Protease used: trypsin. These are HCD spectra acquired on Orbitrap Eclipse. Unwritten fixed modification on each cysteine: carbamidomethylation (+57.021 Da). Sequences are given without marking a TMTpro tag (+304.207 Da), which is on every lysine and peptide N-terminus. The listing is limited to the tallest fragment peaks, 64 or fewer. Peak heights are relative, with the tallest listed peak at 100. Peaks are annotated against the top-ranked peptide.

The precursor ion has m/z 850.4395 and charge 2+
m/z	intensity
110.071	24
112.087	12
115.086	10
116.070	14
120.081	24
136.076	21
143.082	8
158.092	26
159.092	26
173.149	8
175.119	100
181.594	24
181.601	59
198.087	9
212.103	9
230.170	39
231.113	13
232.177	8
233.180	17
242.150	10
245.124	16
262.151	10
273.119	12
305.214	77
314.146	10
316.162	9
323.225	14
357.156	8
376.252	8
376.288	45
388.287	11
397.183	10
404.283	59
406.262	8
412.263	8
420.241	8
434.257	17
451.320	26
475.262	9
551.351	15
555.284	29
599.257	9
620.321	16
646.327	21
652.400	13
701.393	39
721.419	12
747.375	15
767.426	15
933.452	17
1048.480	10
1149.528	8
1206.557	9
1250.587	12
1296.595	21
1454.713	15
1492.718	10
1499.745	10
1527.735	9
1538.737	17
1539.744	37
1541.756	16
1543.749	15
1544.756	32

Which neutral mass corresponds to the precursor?
The calculation (m/z − 1.00728) × 2 returns 1698.864 Da.

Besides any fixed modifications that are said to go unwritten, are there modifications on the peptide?
Yes, as follows: formylation on S4.

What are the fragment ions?
y(1) +R 175.119, y(2) +S 262.151, y(5) +AAA 475.262, y(8) +GGG 646.327, y(9) +T 747.375, y(10) +W 933.452, y(11) +S[Formyl] 1048.480, y(12) +T 1149.528, y(13) +F 1296.595, b(1) +V 404.283, b(2) +F 551.351, b(3) +T 652.400, b(4) +S[Formyl] 767.426, y(1)-NH3 158.092, y(2)-NH3 245.124, y(3)-NH3 316.162, a(1) 376.288, int TGGG 273.119, R-NH3 immonium 112.087, F immonium 120.081, W immonium 159.092, intact tag 305.214

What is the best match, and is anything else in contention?
VFTS[Formyl]WTGGGAAASR
Confidence: 0.90

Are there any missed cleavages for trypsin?
None.

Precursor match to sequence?
Theoretical m/z = 850.4398, thus error = -0.3 ppm.

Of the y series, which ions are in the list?
y1, y2, y5, y8, y9, y10, y11, y12 and y13.